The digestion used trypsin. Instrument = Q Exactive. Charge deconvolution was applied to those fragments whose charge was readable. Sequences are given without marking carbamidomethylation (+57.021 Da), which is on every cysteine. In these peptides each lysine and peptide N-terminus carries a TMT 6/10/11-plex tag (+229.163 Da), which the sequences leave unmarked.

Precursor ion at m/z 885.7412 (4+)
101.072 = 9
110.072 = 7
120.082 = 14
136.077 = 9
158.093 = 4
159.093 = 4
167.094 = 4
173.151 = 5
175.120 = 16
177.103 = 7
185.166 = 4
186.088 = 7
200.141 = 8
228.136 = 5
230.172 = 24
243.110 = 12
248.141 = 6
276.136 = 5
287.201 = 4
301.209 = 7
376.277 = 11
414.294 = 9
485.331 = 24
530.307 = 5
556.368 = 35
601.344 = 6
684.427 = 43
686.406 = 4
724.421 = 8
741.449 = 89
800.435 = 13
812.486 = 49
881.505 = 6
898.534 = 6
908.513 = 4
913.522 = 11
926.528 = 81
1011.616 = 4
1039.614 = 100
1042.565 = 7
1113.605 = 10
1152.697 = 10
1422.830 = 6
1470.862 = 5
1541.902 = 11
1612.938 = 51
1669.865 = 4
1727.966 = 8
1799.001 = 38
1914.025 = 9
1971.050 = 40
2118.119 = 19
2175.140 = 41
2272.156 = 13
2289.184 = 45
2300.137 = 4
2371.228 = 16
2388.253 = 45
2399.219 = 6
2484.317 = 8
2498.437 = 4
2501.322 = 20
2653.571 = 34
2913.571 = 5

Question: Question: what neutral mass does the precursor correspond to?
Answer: It comes to 3538.936 Da, via (m/z − 1.00728) × 4.

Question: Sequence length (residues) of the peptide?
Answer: 32 amino acid residues.

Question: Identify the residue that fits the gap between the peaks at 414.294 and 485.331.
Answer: Observed difference: 71.037. Matching residue: alanine (A). Residue mass: 71.037.

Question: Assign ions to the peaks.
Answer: b9+ at 1039.614 | b6+ at 741.449 | b8+ at 926.528 | y14+ at 1612.938 | b7+ at 812.486 | y22+ at 2388.253 | y21+ at 2289.184 | b5+ at 684.427 | y20+ at 2175.140 | y18+ at 1971.050 | y16+ at 1799.001 | b4+ at 556.368 | b3+ at 485.331 | cleaved tag at 230.172 | y23+ at 2501.322 | y19+ at 2118.119 | y1+ at 175.120 | y22-NH3+ at 2371.228 | imm F at 120.082 | y21-NH3+ at 2272.156 | y8+ at 800.435 | int(GAN) at 243.110 | y13+ at 1541.902 | y9+ at 913.522 | b10+ at 1152.697 | y11+ at 1113.605 | y17+ at 1914.025 | b2+ at 414.294 | imm Q at 101.072 | y23-NH3+ at 2484.317 | y15+ at 1727.966 | b6-NH3+ at 724.421 | int(NI-CO) at 200.141 | b1+ at 301.209 | int(QG) at 186.088 | y10+ at 1042.565 | a8+ at 898.534 | b13+ at 1422.830 | y6+ at 601.344 | y5+ at 530.307 | y12+ at 1470.862 | int(NI) at 228.136 | y1-NH3+ at 158.093 | a9+ at 1011.616 | b8-H2O+ at 908.513

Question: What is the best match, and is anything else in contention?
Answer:
  ALAAQGANIIVNGFGDADAAKAEIAQAGQGIR	almost certain, 99%

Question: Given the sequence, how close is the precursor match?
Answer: Calculation gives m/z 885.7388, hence an error of +2.7 ppm.

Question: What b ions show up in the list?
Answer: b1, b2, b3, b4, b5, b6, b7, b8, b9, b10 and b13.